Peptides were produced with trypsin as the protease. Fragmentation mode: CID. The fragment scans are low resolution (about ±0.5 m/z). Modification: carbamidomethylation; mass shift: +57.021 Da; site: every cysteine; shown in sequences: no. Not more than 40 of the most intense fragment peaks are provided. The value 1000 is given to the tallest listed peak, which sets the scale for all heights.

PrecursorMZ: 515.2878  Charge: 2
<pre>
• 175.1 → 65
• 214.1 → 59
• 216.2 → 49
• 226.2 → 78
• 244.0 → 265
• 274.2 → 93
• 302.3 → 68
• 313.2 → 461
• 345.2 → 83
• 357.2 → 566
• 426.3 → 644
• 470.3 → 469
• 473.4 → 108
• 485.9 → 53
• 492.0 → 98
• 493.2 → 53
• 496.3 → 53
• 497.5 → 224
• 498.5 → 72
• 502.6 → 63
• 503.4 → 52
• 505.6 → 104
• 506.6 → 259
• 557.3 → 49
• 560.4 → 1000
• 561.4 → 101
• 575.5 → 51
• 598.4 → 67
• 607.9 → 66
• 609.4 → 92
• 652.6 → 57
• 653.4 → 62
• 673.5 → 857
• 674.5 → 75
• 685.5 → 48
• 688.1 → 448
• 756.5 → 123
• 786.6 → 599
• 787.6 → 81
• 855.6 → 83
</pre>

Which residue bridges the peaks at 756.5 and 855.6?
The difference is 99.1, which corresponds to valine (V), residue mass 99.1.

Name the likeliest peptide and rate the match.
NELISQAVR (confidence 0.99)

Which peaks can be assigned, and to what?
y1 = 175.1, y2 = 274.2, y3 = 345.2, y4 = 473.4, y5 = 560.4, y6 = 673.5, y7 = 786.6, b2 = 244.0, b3 = 357.2, b4 = 470.3, b5 = 557.3, b6 = 685.5, b7 = 756.5, b8 = 855.6, b2-H2O = 226.2, a2 = 216.2, p-H2O^2 = 506.6, y5 isotope = 561.4, y6 isotope = 674.5, y7 isotope = 787.6

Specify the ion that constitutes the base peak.
m/z 560.4 = y5; the last 5 residues (SQAVR), charge 1+.

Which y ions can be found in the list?
y1, y2, y3, y4, y5, y6 and y7.

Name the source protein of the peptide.
Antitoxin EndoAI (ndoAI, P96621), residues 34 to 42.

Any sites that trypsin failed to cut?
Count: 0.